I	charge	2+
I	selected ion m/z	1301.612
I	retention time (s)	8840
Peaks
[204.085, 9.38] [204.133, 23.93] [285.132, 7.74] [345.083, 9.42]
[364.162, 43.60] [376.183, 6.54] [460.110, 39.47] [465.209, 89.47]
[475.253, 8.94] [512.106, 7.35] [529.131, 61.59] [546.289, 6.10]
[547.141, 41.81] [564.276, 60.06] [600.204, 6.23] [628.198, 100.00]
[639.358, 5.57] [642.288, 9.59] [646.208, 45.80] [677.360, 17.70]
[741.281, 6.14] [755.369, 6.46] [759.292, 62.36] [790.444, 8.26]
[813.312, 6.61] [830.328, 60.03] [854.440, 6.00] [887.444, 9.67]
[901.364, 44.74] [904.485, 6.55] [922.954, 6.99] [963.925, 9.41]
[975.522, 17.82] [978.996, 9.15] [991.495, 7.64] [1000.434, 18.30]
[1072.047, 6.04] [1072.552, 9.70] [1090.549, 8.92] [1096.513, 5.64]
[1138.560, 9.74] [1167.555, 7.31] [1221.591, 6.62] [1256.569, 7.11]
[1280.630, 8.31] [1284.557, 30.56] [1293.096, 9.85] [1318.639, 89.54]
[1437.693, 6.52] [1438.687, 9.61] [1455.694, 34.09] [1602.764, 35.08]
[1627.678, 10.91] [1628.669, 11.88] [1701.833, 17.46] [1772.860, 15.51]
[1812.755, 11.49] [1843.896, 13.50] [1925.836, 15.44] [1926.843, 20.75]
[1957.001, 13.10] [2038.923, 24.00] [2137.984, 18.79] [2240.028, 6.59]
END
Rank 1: C(+39.99)SNDSVLAAVFHPMDANLIVTC(+57.02)GK (70%)
Neutral mass: 2601.209 Da
Interpreted peaks: 204.13 = y2, 285.13 = int(FH), 345.08 = b3, 364.16 = y3, 460.11 = b4, 465.21 = y4, 529.13 = b5-18, 547.14 = b5, 564.28 = y5, 628.20 = b6-18, 642.29 = int(PMDANL), 646.21 = b6, 677.36 = y6, 741.28 = b7-18, 759.29 = b7, 790.44 = y7, 830.33 = b8, 901.36 = b9, 904.49 = y8, 975.52 = y9, 979.00 = y18(2+), 1000.43 = b10, 1072.05 = y20(2+), 1072.55 = y20(2+)+i, 1090.55 = y10, 1221.59 = y11, 1256.57 = a12, 1284.56 = b12, 1293.10 = prec-17(2+), 1318.64 = y12, 1437.69 = y13-18, 1438.69 = y13-18+i, 1455.69 = y13, 1602.76 = y14, 1627.68 = b15, 1628.67 = b15+i, 1701.83 = y15, 1772.86 = y16, 1812.76 = b17, 1843.90 = y17, 1925.84 = b18, 1926.84 = b18+i, 1957.00 = y18, 2038.92 = b19, 2137.98 = b20

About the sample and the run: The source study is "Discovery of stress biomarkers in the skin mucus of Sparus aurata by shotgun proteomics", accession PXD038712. Source organism: Sparus aurata. Sample conditions: material: skin mucus; treatment: hypoxia. Proteins were proteolysed with trypsin. Acquisition was done on Q Exactive.